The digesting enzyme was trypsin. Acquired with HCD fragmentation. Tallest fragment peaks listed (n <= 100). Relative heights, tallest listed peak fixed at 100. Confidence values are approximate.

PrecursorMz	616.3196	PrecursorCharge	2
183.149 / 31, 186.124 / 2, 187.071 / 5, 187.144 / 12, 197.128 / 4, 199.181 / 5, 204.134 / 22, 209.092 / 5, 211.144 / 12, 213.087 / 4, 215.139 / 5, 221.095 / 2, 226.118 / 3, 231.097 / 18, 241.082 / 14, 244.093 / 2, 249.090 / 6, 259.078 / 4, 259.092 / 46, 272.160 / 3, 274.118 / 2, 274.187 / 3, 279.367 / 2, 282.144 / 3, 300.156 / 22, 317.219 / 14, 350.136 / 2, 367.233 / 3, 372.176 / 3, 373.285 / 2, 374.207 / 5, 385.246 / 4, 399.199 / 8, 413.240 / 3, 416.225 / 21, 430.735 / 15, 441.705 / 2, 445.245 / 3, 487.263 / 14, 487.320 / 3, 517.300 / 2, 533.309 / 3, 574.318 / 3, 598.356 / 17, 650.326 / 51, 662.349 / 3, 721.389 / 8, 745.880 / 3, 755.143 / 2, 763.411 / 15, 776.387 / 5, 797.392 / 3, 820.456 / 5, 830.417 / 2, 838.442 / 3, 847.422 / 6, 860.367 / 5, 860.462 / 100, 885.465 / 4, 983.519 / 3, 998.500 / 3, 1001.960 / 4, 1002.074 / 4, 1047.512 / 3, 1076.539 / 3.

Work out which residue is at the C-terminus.
Residue: arginine (R).

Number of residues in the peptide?
11 amino acid residues.

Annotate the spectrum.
[(416.225, "y4"), (487.263, "y5 +A"), (650.326, "y6 +Y"), (763.411, "y7 +I"), (860.462, "y8 +P"), (430.735, "y8^2"), (259.092, "b2 +EE"), (372.176, "b3 +I"), (399.199, "y4-NH3"), (241.082, "b2-H2O"), (231.097, "a2"), (183.149, "int(IP-CO)"), (211.144, "int(IP)"), (226.118, "int(APG)"), (374.207, "int(PIY)"), (445.245, "int(PIYA)")]

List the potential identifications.
EEIPIYAPGSR
Assignment confidence: confident, 99%
Further peaks fit a co-eluting peptide: NKLTIEADIANETKER (3+, m/z 615.66): y5 662.349, y6 776.387, y7 847.422, b8 885.465